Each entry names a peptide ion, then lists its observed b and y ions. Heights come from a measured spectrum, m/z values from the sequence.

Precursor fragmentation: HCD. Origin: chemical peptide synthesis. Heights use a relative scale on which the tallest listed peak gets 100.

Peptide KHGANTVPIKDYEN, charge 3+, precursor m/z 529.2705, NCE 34
```
#1 133.061 -- 46 (y1)
#2 254.635 -- 1 (b5 2+)
#3 262.103 -- 2 (y2)
#4 266.161 -- 14 (b2)
#5 305.159 -- 30 (b6 2+)
#6 323.183 -- 46 (b3)
#7 354.693 -- 13 (b7 2+)
#8 394.220 -- 5 (b4)
#9 425.167 -- 2 (y3)
#10 439.716 -- 45 (y7 2+)
#11 508.263 -- 17 (b5)
#12 540.194 -- 1 (y4)
#13 581.322 -- 7 (b11 2+)
#14 609.310 -- 73 (b6)
#15 668.289 -- 35 (y5)
#16 708.379 -- 19 (b7)
#17 727.375 -- 1 (b13 2+)
#18 729.355 -- 1 (y13 2+)
#19 781.373 -- 10 (y6)
#20 878.425 -- 100 (y7)
#21 918.516 -- 1 (b9)
```

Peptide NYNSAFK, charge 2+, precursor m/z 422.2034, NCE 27
```
#1 147.113 -- 100 (y1)
#2 278.114 -- 22 (b2)
#3 294.181 -- 47 (y2)
#4 365.218 -- 7 (y3)
#5 452.250 -- 53 (y4)
#6 566.293 -- 93 (y5)
#7 729.357 -- 33 (y6)
```

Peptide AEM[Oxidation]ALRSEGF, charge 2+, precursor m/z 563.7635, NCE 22
```
#1 166.086 -- 28 (y1)
#2 201.087 -- 46 (b2)
#3 223.108 -- 63 (y2)
#4 344.676 -- 1 (b6 2+)
#5 348.122 -- 40 (b3)
#6 352.150 -- 5 (y3)
#7 388.192 -- 2 (b7 2+)
#8 419.159 -- 26 (b4)
#9 439.182 -- 14 (y4)
#10 452.713 -- 25 (b8 2+)
#11 463.724 -- 100 (y8 2+)
#12 481.224 -- 33 (b9 2+)
#13 528.245 -- 23 (y9 2+)
#14 532.244 -- 28 (b5)
#15 595.283 -- 52 (y5)
#16 688.345 -- 26 (b6)
#17 708.367 -- 40 (y6)
#18 775.377 -- 11 (b7)
#19 779.405 -- 73 (y7)
#20 904.419 -- 58 (b8)
#21 926.440 -- 62 (y8)
#22 961.441 -- 25 (b9)
#23 1055.483 -- 1 (y9)
```

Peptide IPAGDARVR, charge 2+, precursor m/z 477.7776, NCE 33
```
#1 175.119 -- 10 (y1)
#2 211.144 -- 4 (b2)
#3 251.166 -- 10 (y4 2+)
#4 274.187 -- 1 (y2)
#5 282.181 -- 1 (b3)
#6 308.680 -- 1 (y5 2+)
#7 337.191 -- 1 (y6 2+)
#8 339.203 -- 1 (b4)
#9 372.709 -- 2 (y7 2+)
#10 421.236 -- 100 (y8 2+)
#11 454.230 -- 3 (b5)
#12 501.326 -- 7 (y4)
#13 616.353 -- 1 (y5)
#14 673.374 -- 3 (y6)
#15 681.368 -- 1 (b7)
#16 744.411 -- 7 (y7)
#17 841.464 -- 5 (y8)
```

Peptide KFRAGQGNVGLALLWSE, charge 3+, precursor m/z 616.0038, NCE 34
```
#1 148.060 -- 77 (y1)
#2 235.092 -- 96 (y2)
#3 421.172 -- 10 (y3)
#4 430.230 -- 6 (b8 2+)
#5 479.764 -- 6 (b9 2+)
#6 508.275 -- 17 (b10 2+)
#7 564.817 -- 42 (b11 2+)
#8 600.336 -- 100 (b12 2+)
#9 656.878 -- 83 (b13 2+)
#10 688.389 -- 5 (b6)
#11 713.420 -- 34 (b14 2+)
#12 745.410 -- 3 (b7)
#13 806.460 -- 6 (b15 2+)
#14 849.976 -- 5 (b16 2+)
#15 859.453 -- 9 (b8)
#16 859.455 -- 9 (y16 2+)
#17 958.522 -- 4 (b9)
#18 1015.543 -- 7 (b10)
#19 1128.627 -- 6 (b11)
#20 1199.664 -- 6 (b12)
#21 1312.748 -- 6 (b13)
#22 1425.833 -- 3 (b14)
```

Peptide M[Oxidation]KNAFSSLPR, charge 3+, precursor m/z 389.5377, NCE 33
```
#1 136.589 -- 4 (y2 2+)
#2 175.119 -- 83 (y1)
#3 272.172 -- 94 (y2)
#4 276.138 -- 11 (b2)
#5 385.256 -- 27 (y3)
#6 390.181 -- 17 (b3)
#7 446.238 -- 5 (y8 2+)
#8 461.218 -- 30 (b4)
#9 472.288 -- 79 (y4)
#10 559.320 -- 100 (y5)
#11 706.388 -- 5 (y6)
```

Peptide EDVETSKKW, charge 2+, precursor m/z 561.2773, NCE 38
```
#1 205.097 -- 24 (y1)
#2 245.077 -- 100 (b2)
#3 325.187 -- 5 (y5 2+)
#4 333.192 -- 60 (y2)
#5 344.145 -- 16 (b3)
#6 389.708 -- 7 (y6 2+)
#7 439.243 -- 12 (y7 2+)
#8 461.287 -- 20 (y3)
#9 473.188 -- 3 (b4)
#10 496.756 -- 5 (y8 2+)
#11 548.319 -- 24 (y4)
#12 649.367 -- 52 (y5)
#13 778.409 -- 45 (y6)
#14 877.478 -- 11 (y7)
#15 917.457 -- 10 (b8)
#16 992.505 -- 6 (y8)
```